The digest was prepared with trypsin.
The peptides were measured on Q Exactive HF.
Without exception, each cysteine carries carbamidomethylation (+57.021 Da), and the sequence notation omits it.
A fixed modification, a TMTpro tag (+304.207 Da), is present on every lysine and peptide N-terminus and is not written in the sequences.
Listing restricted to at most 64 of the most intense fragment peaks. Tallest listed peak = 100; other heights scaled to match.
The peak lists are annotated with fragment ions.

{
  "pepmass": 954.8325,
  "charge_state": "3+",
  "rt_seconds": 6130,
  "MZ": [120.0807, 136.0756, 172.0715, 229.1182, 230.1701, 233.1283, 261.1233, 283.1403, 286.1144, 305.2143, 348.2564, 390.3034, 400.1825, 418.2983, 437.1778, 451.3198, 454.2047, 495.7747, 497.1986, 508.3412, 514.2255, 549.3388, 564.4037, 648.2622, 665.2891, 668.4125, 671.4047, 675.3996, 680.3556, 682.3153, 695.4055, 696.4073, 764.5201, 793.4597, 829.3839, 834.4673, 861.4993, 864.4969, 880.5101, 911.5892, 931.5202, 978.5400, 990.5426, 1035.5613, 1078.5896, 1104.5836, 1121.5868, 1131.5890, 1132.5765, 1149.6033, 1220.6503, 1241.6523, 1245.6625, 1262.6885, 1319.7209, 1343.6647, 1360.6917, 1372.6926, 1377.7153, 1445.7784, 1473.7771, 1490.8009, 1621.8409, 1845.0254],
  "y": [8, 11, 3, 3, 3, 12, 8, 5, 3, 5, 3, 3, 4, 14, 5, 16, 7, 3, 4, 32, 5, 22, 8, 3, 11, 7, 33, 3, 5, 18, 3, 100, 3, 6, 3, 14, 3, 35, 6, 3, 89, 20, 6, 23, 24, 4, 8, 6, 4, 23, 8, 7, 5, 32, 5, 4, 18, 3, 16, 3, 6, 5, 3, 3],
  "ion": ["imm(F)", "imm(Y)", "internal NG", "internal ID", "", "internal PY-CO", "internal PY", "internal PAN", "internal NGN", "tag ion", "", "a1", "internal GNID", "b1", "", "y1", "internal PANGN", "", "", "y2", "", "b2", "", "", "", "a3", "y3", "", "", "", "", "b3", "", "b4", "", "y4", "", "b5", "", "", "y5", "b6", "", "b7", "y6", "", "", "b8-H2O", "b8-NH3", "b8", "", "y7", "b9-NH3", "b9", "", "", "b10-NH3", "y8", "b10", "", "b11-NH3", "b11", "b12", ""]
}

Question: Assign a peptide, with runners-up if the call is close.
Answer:
- IMFPANGNIDLMYFPYYGK: 0.99

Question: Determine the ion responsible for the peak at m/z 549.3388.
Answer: The peak at m/z 549.3388 is the ion b2, which here means the first 2 residues (IM), charge 1+.